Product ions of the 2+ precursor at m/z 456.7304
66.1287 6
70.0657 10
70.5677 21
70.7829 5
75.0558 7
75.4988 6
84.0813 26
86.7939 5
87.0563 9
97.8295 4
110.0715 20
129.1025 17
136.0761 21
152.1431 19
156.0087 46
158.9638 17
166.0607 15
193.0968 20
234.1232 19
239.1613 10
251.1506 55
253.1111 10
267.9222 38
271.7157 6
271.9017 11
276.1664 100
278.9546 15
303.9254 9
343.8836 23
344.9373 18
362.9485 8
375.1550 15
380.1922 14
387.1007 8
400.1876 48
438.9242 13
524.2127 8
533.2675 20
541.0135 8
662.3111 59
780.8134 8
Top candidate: LHEAADTR
Certainty: strong
Other contenders: none found
Cleavages seen: 4 of 7
Protein: Alpha-glucosidase (SAMN05444388_1324, A0A1M5WDD0)
Residues: 164-171
Precursor neutral mass: 911.446 Da
Order not shown by the fragments: A4-D6, T7-R8
Annotated peaks: 110.0715 [Imm-H], 251.1506 [b2], 276.1664 [y2], 380.1922 [b3], 400.1876 [y7++], 533.2675 [y5], 662.3111 [y6]

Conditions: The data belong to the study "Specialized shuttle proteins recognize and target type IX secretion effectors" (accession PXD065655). The sample was sourced from Flavobacterium johnsoniae. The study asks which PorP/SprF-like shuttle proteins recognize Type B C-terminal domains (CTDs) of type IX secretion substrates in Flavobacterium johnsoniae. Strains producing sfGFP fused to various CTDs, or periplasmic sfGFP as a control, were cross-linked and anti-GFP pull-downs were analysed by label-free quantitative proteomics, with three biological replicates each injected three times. Experimental condition: strain: CJ1827 (streptomycin-resistant derivative of ATCC 17061); material: cell lysate; medium: Casitone Yeast Extract (CYE); extract: anti-GFP co-immunoprecipitation after DSSO cross-linking. Cleavage enzyme: trypsin. Data were collected on Q Exactive Plus. Where isotope peaks gave a fragment's charge, it was converted to its singly charged m/z.